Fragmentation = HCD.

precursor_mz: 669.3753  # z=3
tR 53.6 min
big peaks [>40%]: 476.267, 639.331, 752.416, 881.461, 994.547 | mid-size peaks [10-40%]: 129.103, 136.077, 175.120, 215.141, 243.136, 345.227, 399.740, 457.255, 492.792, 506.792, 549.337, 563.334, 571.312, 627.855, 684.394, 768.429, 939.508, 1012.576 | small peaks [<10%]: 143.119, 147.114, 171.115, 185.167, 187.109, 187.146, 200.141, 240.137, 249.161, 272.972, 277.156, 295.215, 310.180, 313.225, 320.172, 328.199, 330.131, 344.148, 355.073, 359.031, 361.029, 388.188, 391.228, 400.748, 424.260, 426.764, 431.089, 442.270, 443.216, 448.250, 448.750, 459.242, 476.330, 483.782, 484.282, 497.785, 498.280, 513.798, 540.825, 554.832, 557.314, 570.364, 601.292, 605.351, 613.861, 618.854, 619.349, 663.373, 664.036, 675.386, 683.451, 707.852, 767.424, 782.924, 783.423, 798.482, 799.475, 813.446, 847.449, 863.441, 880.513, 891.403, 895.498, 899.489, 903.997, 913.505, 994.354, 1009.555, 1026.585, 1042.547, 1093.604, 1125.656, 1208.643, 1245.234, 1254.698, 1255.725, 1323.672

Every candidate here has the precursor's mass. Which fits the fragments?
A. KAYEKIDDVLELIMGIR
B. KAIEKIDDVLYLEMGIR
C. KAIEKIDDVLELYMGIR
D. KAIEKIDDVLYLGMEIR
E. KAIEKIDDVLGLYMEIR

Select C (KAIEKIDDVLELYMGIR). Matching b and y ions: 6 for A, 25 for B, 31 for C, 23 for D and 23 for E.

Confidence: very strong, 99%
Explained peaks: 136.077 imm(Y), 143.119 internal-GI-28, 171.115 internal-GI, 175.120 y1, 200.141 b2, 215.141 internal-IE-28, 243.136 internal-IE, 249.161 internal-LY-28, 277.156 internal-LY, 295.215 b3-18, 313.225 b3, 320.172 y5^2+, 328.199 y3-17, 330.131 internal-DDV, 344.148 internal-IDD, 345.227 y3, 391.228 b7-17^2+, 399.740 b7^2+, 424.260 b4-18, 442.270 b4, 443.216 internal-IDDV, 448.250 b8-18^2+, 457.255 b8^2+, 459.242 y4-17, 476.267 y4, 497.785 b9-18^2+, 498.280 b9-17^2+, 506.792 b9^2+, 563.334 b10^2+, 570.364 b5, 618.854 b11-18^2+, 619.349 b11-17^2+, 627.855 b11^2+, 639.331 y5, 663.373 prec-18^3+, 675.386 b12-18^2+, 683.451 b6, 684.394 b12^2+, 752.416 y6, 782.924 y13^2+, 783.423 y13^2+ iso1, 798.482 b7, 847.449 y14^2+, 863.441 y7-18, 881.461 y7, 895.498 b8-18, 903.997 y15^2+, 913.505 b8, 939.508 y16^2+, 994.547 y8, 1012.576 b9, 1093.604 y9, 1125.656 b10, 1208.643 y10, 1254.698 b11, 1323.672 y11